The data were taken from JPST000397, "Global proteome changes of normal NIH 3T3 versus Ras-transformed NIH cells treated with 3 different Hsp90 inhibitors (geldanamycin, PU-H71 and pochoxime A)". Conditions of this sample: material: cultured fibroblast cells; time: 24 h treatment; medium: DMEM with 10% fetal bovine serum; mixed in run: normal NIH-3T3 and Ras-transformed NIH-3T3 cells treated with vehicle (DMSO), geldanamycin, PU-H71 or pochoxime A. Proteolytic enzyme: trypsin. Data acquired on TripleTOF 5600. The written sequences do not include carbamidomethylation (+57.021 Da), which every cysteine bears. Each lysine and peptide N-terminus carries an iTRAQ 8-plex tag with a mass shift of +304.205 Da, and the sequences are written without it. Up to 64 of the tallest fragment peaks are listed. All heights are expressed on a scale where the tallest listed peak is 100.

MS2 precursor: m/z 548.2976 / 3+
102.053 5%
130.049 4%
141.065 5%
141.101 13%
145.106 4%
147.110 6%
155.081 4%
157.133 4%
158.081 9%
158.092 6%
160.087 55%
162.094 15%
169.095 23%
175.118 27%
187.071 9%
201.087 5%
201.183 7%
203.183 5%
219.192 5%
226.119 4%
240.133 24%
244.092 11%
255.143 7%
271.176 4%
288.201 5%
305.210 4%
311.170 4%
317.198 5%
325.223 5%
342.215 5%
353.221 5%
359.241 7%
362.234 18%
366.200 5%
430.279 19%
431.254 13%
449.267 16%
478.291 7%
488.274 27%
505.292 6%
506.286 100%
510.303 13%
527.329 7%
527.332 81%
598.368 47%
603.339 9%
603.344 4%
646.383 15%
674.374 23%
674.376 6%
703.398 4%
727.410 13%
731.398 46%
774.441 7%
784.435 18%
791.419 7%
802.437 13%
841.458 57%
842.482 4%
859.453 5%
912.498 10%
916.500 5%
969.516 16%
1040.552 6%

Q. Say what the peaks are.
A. b3 (506.286); y9 (841.458); y6 (598.368); b6 (731.398); b3-H2O (488.274); y1 (175.118); int APA (240.133); int PA (169.095); y4 (430.279); y8 (784.435); b1 (362.234); b2 (449.267); y11 (969.516); a5 (646.383); int PA-CO (141.101); b7 (802.437); b2-H2O (431.254); y5-NH3 (510.303); y7 (727.410); int GGE (244.092); y10 (912.498); b4 (603.339); int GE (187.071); y5 (527.329); a3 (478.291); y3 (359.241); a7 (774.441); y1-NH3 (158.092); b5 (674.376); y12 (1040.552); y3-NH3 (342.215); b8 (859.453); int EA (201.087); y2 (288.201); int PAAL (353.221); y2-NH3 (271.176); int GPA (226.119); int GP (155.081); int APAA (311.170)

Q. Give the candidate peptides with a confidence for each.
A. GSGPAGAGGEAPAALR
Certainty: 0.99

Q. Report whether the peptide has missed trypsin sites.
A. None present.

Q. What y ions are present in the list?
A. y1, y2, y3, y4, y5, y6, y7, y8, y9, y10, y11 and y12.

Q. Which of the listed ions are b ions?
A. b1, b2, b3, b4, b5, b6, b7 and b8.

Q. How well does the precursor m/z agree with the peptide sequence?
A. That is an error of -1.9 ppm, since the calculated m/z is 548.2987.